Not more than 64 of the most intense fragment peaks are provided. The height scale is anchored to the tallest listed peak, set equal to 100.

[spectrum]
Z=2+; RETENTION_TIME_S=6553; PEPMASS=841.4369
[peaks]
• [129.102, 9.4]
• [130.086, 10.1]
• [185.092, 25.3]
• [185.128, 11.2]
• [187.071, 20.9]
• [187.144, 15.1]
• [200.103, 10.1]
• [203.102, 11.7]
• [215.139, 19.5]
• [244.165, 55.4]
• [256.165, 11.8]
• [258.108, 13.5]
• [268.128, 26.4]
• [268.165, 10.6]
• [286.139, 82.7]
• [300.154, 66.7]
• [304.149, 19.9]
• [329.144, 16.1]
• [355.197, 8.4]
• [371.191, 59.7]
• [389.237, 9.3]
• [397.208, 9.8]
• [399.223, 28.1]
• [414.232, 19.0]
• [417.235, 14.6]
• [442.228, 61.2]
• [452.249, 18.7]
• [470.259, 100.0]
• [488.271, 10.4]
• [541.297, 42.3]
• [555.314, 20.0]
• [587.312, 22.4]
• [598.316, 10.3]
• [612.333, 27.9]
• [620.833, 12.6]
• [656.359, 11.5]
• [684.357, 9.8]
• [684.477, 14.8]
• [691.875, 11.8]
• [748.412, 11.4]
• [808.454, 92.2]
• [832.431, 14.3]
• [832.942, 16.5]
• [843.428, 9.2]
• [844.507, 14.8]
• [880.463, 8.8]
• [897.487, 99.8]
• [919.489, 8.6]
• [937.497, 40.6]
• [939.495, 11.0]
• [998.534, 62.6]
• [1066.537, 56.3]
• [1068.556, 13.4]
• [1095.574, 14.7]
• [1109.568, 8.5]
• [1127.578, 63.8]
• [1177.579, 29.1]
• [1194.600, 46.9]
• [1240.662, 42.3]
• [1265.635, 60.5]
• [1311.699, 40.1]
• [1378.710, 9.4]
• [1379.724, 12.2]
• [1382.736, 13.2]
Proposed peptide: TTTLAQEEPVAAPEPK
ID confidence: confident, 99%
Precursor error: +1.3 ppm
Share of listed intensity explained: 56%
Bonds covered: 11 of 15
Protein match: Serine/arginine repetitive matrix protein 1 (SRRM1, Q8IYB3)
Protein positions: 854-869
Protein's organism: Homo sapiens
Measured neutral mass: 1680.859 Da
Residues whose order the peaks leave open: P9-V10, P13-E14, P15-K16
Fragment matches: y1-H2O+ = 129.102 | y1-NH3+ = 130.086 | b2-H2O+ = 185.092 | int LA = 185.128 | int TL-CO = 187.144 | int AQ = 200.103 | b2+ = 203.102 | int TL = 215.139 | y2+ = 244.165 | int QE = 258.108 | int PVA = 268.165 | b3-H2O+ = 286.139 | b3+ = 304.149 | int AQE = 329.144 | y3-H2O+ = 355.197 | a4+ = 389.237 | int EPVA = 397.208 | b4-H2O+ = 399.223 | int TLAQ = 414.232 | b4+ = 417.235 | y4-H2O+ = 452.249 | y4+ = 470.259 | b5+ = 488.271 | y5+ = 541.297 | b6-H2O+ = 598.316 | y6+ = 612.333 | y8+ = 808.454 | prec-H2O++ = 832.431 | y9-H2O+ = 919.489 | y9+ = 937.497 | y10+ = 1066.537 | y11-NH3+ = 1177.579 | y11+ = 1194.600 | y12+ = 1265.635 | y13+ = 1378.710 | y13+ 13C = 1379.724
Likely co-fragmented peptide: DALAALETPGRPSQQK [z=2] - b2+ = 187.071 | b3+ = 300.154 | b4+ = 371.191 | b5+ = 442.228 | b6+ = 555.314 | y5+ = 587.312 | b7+ = 684.357 | y8+ = 897.487 | y9+ = 998.534 | b11+ = 1095.574 | y10+ = 1127.578 | y11+ = 1240.662 | y12+ = 1311.699 | y13+ = 1382.736

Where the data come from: Source species: Homo sapiens. Conditions of this sample: strain: K562; treatment: none (nuclear proteome); extract: nuclear extract, FASP digest; method: label-free, SAX fractionation; fraction: SAX pH 11. Precursor fragmentation: HCD.